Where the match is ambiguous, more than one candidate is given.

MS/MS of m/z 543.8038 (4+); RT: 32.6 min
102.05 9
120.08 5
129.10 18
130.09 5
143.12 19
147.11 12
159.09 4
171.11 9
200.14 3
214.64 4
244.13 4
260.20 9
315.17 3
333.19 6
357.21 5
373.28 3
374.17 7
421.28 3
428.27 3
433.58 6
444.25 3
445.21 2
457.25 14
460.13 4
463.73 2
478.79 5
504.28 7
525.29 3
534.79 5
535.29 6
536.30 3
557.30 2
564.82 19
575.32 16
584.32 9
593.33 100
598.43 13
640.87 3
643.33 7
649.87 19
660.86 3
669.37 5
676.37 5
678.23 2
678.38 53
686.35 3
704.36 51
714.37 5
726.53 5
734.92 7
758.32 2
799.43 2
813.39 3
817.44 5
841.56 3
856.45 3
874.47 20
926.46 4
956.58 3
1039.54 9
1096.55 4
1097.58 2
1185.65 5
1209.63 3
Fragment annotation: {"y1+": 147.11, "y2+": 260.20, "y3+": 373.28, "y5+": 598.43, "y6+": 726.53, "y7+": 841.56, "y7++": 421.28, "y8+": 956.58, "y8++": 478.79, "y9++": 536.30, "y10++": 564.82, "y11+": 1185.65, "y11++": 593.33, "y12++": 649.87, "y12+++": 433.58, "y13++": 678.38, "y14++": 734.92, "b2+": 244.13, "b3+": 357.21, "b4+": 504.28, "b5+": 575.32, "b6+": 704.36, "b7+": 817.44, "b8+": 874.47, "y1-H2O+": 129.10, "y1-NH3+": 130.09, "y11-H2O++": 584.32, "y12-H2O++": 640.87, "y13-H2O++": 669.37, "b5-H2O+": 557.30, "b6-H2O+": 686.35, "b7-H2O+": 799.43, "b8-H2O+": 856.45, "a6+": 676.37, "LG-CO internal": 143.12, "LG internal": 171.11, "imm(E)": 102.05, "imm(F)": 120.08}
Candidate: KDIFAELGLGGDDDKPKILK
Estimated confidence: 99%
Could also be: none
PTMs: none
Mass error: +1.1 ppm
Bonds covered: 17 of 19
Protein match: Small ribosomal subunit protein uS11 (rpsK, B2UNG4)
Organism: Akkermansia muciniphila
Observed mass: 2171.186 Da
Order not fixed by the main ion series: K1-D2, P16-K17

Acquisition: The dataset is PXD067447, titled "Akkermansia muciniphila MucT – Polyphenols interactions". The analysed material came from Akkermansia muciniphila ATCC BAA-835. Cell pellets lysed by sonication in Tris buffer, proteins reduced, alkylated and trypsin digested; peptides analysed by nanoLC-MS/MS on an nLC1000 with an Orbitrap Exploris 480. Sample details: strain: MucT (ATCC BAA-835); material: cells; medium: basal medium; treatment: vehicle control; time: 21 h. The sample was digested using trypsin. Which instrument and fragmentation? Orbitrap Exploris 480 and HCD.